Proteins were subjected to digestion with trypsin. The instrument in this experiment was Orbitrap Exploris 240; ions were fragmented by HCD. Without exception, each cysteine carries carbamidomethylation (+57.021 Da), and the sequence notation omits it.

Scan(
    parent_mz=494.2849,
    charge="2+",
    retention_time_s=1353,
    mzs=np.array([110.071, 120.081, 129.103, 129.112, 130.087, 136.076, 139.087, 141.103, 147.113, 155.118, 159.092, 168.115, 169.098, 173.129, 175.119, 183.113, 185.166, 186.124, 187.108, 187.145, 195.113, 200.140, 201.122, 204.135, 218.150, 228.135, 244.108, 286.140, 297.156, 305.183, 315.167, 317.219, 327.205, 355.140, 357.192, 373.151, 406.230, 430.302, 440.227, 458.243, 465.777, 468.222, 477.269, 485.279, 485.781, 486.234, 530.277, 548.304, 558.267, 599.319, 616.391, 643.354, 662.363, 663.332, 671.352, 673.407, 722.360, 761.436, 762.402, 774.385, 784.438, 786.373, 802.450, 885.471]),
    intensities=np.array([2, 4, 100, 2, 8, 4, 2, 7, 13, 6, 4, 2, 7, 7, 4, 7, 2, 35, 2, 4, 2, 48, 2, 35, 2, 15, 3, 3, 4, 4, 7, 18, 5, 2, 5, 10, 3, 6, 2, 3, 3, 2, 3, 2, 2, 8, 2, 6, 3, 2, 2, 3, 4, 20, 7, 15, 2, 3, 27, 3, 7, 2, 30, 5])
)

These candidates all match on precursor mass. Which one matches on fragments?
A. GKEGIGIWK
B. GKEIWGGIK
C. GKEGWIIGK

Best fit: C
Counting the matched b and y ions gives 8 for A, 8 for B and 12 for C.

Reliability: 99%
Matched peaks: 147.113 (y1) | 204.135 (y2) | 317.219 (y3) | 430.302 (y4) | 673.407 (y6) | 802.450 (y7) | 465.777 (y8²⁺) | 186.124 (b2) | 315.167 (b3) | 558.267 (b5) | 671.352 (b6) | 784.438 (b7) | 129.103 (y1-H2O) | 130.087 (y1-NH3) | 187.108 (y2-NH3) | 168.115 (b2-H2O) | 169.098 (b2-NH3) | 297.156 (b3-H2O) | 530.277 (a5) | 643.354 (a6) | 485.279 (precursor-H2O²⁺) | 355.140 (int(EGW-H2O)) | 357.192 (int(GWI)) | 373.151 (int(EGW)) | 486.234 (int(EGWI)) | 159.092 (immonium W)